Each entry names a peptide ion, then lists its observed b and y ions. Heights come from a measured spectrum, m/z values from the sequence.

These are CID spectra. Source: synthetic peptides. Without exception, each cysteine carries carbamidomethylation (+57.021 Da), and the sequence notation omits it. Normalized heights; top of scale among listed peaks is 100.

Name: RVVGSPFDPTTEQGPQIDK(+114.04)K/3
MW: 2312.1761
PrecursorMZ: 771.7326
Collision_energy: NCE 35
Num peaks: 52
256.177 1 b2+
298.679 1 b6++
355.245 4 b3+
372.214 1 b7++
373.214 2 y5++
389.251 48 y2+
412.267 2 b4+
421.740 16 y6++
429.727 2 b8++
450.251 5 y7++
478.253 1 b9++
499.299 19 b5+
504.278 21 y3+
514.280 5 y8++
528.777 4 b10++
578.801 2 y9++
579.301 4 b11++
596.352 2 b6+
617.362 12 y4+
629.325 12 y10++
643.822 6 b12++
679.849 4 y11++
707.852 10 b13++
728.376 75 y12++
736.362 39 b14++
743.420 28 b7+
745.420 6 y5+
784.889 4 b15++
785.889 2 y13++
842.473 34 y6+
848.918 5 b16++
858.447 100 b8+
859.423 35 y14++
899.495 63 y7+
905.460 23 b17++
907.950 7 y15++
955.500 3 b9+
962.974 54 b18++
979.976 3 y17++
1027.553 9 y8+
1029.510 4 y18++
1056.547 18 b10+
1079.045 1 y19++
1084.043 19 b19++
1156.596 8 y9+
1157.595 8 b11+
1257.643 5 y10+
1286.638 9 b12+
1358.691 2 y11+
1414.696 6 b13+
1455.744 2 y12+
1471.718 7 b14+

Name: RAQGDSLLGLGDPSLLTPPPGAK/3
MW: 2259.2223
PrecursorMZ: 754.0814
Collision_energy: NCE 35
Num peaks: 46
356.204 2 b3+
372.224 1 y4+
413.226 2 b4+
449.741 5 b9++
469.277 6 y5+
490.792 3 y10++
506.283 14 b10++
528.253 4 b5+
534.793 3 b11++
539.319 24 y11++
566.330 69 y6+
592.307 12 b12++
596.832 4 y12++
615.284 4 b6+
625.343 8 y13++
640.833 13 b13++
667.377 40 y7+
681.885 6 y14++
684.349 8 b14++
710.396 10 y15++
728.369 9 b7+
740.891 26 b15++
766.938 2 y16++
780.461 18 y8+
797.433 59 b16++
823.480 5 y17++
841.453 15 b8+
847.957 100 b17++
866.996 4 y18++
893.545 6 y9+
896.484 5 b18++
898.474 10 b9+
924.509 3 y19++
953.020 22 y20++
980.578 5 y10+
993.536 8 b20++
1011.558 5 b10+
1017.049 6 y21++
1022.047 9 b21++
1052.568 1 y22++
1057.566 8 b22++
1068.580 5 b11+
1077.630 16 y11+
1183.607 17 b12+
1192.657 1 y12+
1249.679 6 y13+

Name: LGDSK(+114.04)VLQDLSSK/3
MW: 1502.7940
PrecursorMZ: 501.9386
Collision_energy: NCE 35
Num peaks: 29
171.113 6 b2+
234.145 4 y2+
275.148 1 y5++
286.140 6 b3+
308.158 2 b5++
321.177 15 y3+
339.177 12 y6++
357.693 12 b6++
373.172 8 b4+
395.719 40 y7++
414.235 48 b7++
434.261 15 y4+
445.253 16 y8++
478.264 18 b8++
535.777 11 b9++
549.288 54 y5+
566.322 4 y9++
592.320 6 b10++
609.838 6 y10++
615.310 12 b5+
635.836 4 b11++
667.352 34 y11++
677.346 100 y6+
679.352 7 b12++
695.862 42 y12++
714.378 39 b6+
790.430 26 y7+
827.462 9 b7+
889.499 3 y8+

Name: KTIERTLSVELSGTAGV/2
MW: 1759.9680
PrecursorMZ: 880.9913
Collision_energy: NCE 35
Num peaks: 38
343.234 3 b3+
347.193 2 y4+
404.214 6 y5+
465.274 2 b8++
472.277 6 b4+
491.246 15 y6+
514.809 3 b9++
579.330 10 b10++
604.330 16 y7+
628.378 10 b5+
635.872 30 b11++
645.357 2 y13++
679.388 26 b12++
707.899 13 b13++
709.878 11 y14++
729.425 12 b6+
733.373 24 y8+
758.422 65 b14++
766.420 17 y15++
793.941 86 b15++
816.944 16 y16++
822.452 100 b16++
832.441 24 y9+
842.509 54 b7+
919.473 6 y10+
929.541 14 b8+
1028.610 90 b9+
1032.557 3 y11+
1133.605 2 y12+
1157.652 50 b10+
1270.737 60 b11+
1289.706 9 y13+
1357.769 17 b12+
1414.790 7 b13+
1418.749 3 y14+
1515.838 3 b14+
1531.833 3 y15+
1632.880 7 y16+

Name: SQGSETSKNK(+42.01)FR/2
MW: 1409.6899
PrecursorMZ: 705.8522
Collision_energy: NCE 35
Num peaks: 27
216.098 6 b2+
273.119 3 b3+
322.187 10 y2+
360.151 2 b4+
411.235 1 y6++
461.759 7 y7++
489.194 4 b5+
492.293 17 y3+
526.280 3 y8++
545.262 1 b10++
569.796 18 y9++
590.242 5 b6+
598.307 100 y10++
606.336 56 y4+
618.796 1 b11++
662.336 8 y11++
677.274 4 b7+
734.431 26 y5+
805.369 7 b8+
821.463 46 y6+
919.412 5 b9+
922.510 65 y7+
1051.553 24 y8+
1089.517 8 b10+
1138.585 11 y9+
1195.607 50 y10+
1236.585 9 b11+

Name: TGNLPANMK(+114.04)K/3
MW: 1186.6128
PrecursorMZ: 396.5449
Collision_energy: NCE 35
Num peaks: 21
147.113 14 y1+
159.076 36 b2+
195.129 2 y2++
260.649 17 y3++
273.119 49 b3+
317.671 54 y4++
353.189 20 y5++
386.203 100 b4+
389.251 59 y2+
401.716 44 y6++
458.258 77 y7++
483.256 50 b5+
515.279 63 y8++
520.291 80 y3+
521.261 26 b9++
543.790 29 y9++
554.293 30 b6+
634.334 80 y4+
668.336 20 b7+
705.371 16 y5+
802.424 34 y6+

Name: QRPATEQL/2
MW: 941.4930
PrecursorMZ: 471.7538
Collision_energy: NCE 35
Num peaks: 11
260.160 13 y2+
285.167 50 b2+
342.177 11 b6++
389.203 10 y3+
406.206 100 b7++
453.257 18 b4+
490.251 3 y4+
554.305 15 b5+
658.341 64 y6+
683.347 33 b6+
811.406 11 b7+

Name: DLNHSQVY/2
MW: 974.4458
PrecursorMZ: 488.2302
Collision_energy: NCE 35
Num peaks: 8
182.081 45 y1+
281.150 12 y2+
348.159 2 b6++
397.693 24 b7++
480.220 4 b4+
695.311 20 b6+
747.342 3 y6+
794.379 100 b7+